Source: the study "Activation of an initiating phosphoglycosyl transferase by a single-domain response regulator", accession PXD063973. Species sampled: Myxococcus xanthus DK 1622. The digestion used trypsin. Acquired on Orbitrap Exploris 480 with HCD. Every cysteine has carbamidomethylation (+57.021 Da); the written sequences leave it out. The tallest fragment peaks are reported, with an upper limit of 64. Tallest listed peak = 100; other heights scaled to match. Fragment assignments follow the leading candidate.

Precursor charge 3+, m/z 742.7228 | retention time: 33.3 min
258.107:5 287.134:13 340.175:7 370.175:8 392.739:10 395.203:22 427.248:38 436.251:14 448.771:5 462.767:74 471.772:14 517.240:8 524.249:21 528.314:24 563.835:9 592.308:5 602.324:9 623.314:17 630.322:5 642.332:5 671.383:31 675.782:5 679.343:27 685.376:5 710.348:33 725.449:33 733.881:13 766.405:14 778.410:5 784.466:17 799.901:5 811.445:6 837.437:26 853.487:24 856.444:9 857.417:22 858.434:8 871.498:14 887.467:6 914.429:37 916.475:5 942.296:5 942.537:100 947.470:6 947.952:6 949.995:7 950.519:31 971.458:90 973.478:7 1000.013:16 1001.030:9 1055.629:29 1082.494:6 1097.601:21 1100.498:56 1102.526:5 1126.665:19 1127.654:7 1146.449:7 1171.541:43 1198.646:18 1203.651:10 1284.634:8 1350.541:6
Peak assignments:
395.203 y3
524.249 y4
623.314 y5
710.348 y6
857.417 y7
914.429 y8
971.458 y9
1100.498 y10
1171.541 y11
1284.634 y12
671.383 b6
784.466 b7
392.739 b7++
871.498 b8
436.251 b8++
942.537 b9
471.772 b9++
1055.629 b10
528.314 b10++
1126.665 b11
563.835 b11++
685.376 b14++
916.475 b18++
1082.494 y10-H2O
853.487 b8-H2O
427.248 b8-H2O++
462.767 b9-H2O++
258.107 int(AEG)
Putative IDs:
1. RVQTSVLSALAEGGFSVEGYR, probability 99%
Chemical formula: C97H156N28O32
Backbone bonds with an ion: 13 of 20
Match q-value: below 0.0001
Organism: Myxococcus xanthus
Observed mass: 2225.147 Da
Order taken from the database: R1-V6, G19-R21